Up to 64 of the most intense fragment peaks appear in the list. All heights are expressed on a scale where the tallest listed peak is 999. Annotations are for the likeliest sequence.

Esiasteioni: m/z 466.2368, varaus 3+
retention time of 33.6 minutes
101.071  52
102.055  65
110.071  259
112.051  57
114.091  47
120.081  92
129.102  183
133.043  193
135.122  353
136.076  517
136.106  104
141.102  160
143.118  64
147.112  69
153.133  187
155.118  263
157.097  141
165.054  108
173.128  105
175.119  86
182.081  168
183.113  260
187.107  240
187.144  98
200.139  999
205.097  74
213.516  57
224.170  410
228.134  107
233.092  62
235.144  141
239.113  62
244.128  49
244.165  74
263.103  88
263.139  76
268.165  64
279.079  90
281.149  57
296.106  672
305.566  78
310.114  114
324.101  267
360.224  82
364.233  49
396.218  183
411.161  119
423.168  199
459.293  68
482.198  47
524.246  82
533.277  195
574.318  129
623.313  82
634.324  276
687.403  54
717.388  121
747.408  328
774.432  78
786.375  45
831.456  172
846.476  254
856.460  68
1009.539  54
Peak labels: 200.139 -> a_2, 136.076 -> imm. Y, 224.170 -> y_2, 135.122 -> y_1-H2O, 747.408 -> y_7, 634.324 -> y_6, 110.071 -> imm. H, 846.476 -> y_8, 423.168 -> int C[+57.0215]YV, 533.277 -> y_5, 133.043 -> imm. C(cam), 153.133 -> y_1, 396.218 -> y_4, 411.161 -> int THGD, 310.114 -> int HGD, 228.134 -> b_2, 136.106 -> y_1-NH3, 1009.539 -> y_9
Best hit: NIC[+57.0215]YVITHGDAK[+6.0201]
Confidence: 0.99
Could also be: n/a
Modifications: carbamidomethylation on C3 and a heavy SILAC label on K12
Chemical formula: C54[13C]6H95N17O19S
Calculated monoisotopic mass: 1395.6912 Da
Measured neutral mass: 1395.689 Da

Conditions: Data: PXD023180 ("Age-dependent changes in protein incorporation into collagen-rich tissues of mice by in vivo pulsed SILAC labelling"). Biological source: Mus musculus. Experimental condition: treatment: pulsed SILAC heavy lysine diet. Protease: trypsin. Fragmented using HCD.